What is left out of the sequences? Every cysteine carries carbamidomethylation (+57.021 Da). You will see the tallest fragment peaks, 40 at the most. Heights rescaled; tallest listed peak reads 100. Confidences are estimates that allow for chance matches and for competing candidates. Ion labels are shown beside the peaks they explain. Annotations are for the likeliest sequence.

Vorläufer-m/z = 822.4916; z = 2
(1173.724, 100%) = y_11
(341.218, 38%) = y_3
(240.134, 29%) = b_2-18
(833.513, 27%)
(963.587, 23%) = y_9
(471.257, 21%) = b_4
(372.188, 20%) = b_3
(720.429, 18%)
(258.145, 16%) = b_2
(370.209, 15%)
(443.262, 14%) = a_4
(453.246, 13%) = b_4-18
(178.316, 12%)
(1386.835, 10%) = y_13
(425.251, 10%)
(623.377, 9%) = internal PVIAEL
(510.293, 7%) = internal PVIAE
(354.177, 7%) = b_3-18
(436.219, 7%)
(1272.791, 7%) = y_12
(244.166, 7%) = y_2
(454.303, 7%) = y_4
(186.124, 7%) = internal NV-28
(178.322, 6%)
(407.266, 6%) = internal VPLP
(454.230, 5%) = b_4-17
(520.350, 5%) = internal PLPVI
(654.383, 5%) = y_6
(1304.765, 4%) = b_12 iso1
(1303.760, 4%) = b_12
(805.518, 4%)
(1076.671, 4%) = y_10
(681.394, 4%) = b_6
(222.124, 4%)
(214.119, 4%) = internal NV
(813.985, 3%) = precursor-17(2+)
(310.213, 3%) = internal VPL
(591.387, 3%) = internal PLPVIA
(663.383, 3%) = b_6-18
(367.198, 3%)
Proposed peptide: EKNVPLPVIAELPPK
Estimated probability: 0.99
PTMs: none; Chemical formula: C77H130N18O21; Precursor mass error: +1.7 ppm; Backbone bonds with an ion: 9 of 14; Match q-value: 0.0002; Source protein: Immunoglobulin heavy constant mu (IGHM, P01871); Position in protein: 98-112

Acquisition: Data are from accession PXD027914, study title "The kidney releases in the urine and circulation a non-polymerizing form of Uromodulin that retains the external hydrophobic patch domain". Species: Homo sapiens. Experimental condition: method: Orbitrap Fusion Lumos, trypsin digest, EThcD. The peptides come from proteins digested with trypsin. MS/MS fragmentation: HCD.